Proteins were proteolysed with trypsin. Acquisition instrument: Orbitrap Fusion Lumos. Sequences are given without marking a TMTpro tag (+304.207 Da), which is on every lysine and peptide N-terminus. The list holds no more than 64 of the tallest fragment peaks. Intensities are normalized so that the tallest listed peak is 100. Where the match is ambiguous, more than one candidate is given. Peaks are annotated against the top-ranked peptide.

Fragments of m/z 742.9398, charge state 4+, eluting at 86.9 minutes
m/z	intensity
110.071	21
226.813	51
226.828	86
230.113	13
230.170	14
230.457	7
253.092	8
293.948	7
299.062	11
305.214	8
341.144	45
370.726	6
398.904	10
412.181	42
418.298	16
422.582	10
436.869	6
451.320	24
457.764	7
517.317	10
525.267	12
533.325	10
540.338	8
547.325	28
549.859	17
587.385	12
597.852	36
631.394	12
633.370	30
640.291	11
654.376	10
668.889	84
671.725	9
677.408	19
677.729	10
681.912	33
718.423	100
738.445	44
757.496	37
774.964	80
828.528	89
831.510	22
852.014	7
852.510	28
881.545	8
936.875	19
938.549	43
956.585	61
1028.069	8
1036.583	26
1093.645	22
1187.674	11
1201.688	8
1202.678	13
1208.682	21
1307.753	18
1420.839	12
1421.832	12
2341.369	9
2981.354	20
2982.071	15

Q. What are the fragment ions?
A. 587.385 -> y5, 757.496 -> y7 +GL, 828.528 -> y8 +A, 956.585 -> y9 +Q, 1093.645 -> y10 +H, 547.325 -> y10++, 1208.682 -> y11 +D, 1307.753 -> y12 +V, 654.376 -> y12++, 1420.839 -> y13 +L, 852.510 -> y16++ +AVL, 418.298 -> b1 +L, 533.325 -> b2 +D, 540.338 -> b4++ +KN, 597.852 -> b5++ +D, 633.370 -> b6++ +A, 668.889 -> b7++ +A, 718.423 -> b8++ +V, 774.964 -> b9++ +L, 831.510 -> b10++ +L, 938.549 -> b12++ +VD, 671.725 -> b13+++ +H, 738.445 -> parent-H2O++++, 253.092 -> DH internal, 110.071 -> imm(H), 305.214 -> tag ion, 1421.832 -> y13 isotope

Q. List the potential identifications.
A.
#1 LDKNDAAVLLVDHQAGLLSLVR - confident

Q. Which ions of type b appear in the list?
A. b1, b2, b4, b5, b6, b7, b8, b9, b10, b12 and b13.

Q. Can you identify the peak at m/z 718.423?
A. m/z: 718.423 | Ion: b8++ | Description: the first 8 residues (LDKNDAAV), charge 2+

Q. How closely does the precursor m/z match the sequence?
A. The deviation from the calculated m/z of 742.9414 is -2.2 ppm.